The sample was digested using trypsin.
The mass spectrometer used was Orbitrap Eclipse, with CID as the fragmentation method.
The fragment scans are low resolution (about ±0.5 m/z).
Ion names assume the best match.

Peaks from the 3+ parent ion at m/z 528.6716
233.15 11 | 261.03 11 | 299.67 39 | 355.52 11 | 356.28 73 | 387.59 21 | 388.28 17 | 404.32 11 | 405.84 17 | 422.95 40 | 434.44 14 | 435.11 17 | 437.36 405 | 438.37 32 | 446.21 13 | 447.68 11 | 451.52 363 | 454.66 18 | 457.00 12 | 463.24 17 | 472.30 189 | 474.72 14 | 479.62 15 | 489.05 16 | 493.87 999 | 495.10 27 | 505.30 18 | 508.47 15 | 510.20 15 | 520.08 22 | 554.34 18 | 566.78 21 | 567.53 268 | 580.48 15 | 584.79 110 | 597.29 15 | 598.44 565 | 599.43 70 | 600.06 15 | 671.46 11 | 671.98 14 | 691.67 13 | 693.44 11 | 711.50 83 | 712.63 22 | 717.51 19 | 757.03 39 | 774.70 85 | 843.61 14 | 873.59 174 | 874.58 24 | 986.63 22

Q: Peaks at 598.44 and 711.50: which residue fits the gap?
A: The separation is 113.06, consistent with leucine or isoleucine (L/I) at residue mass 113.08.

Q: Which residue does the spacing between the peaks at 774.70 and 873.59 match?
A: The spacing comes out at 98.89. That corresponds to valine (V), residue mass 99.07.

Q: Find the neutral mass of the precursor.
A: 1582.993 Da, calculated as (m/z − 1.00728) × 3.

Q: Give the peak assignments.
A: 299.67 (y2 2+), 356.28 (y3 2+), 437.36 (b6 2+), 451.52 (y1), 493.87 (b7 2+), 567.53 (b8 2+), 598.44 (y2), 599.43 (y2 isotope), 711.50 (y3), 712.63 (y3 isotope), 774.70 (b5), 873.59 (b6), 874.58 (b6 isotope), 986.63 (b7)

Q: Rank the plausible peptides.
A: (+304.21)-VEALGVIFK(+304.21), 99%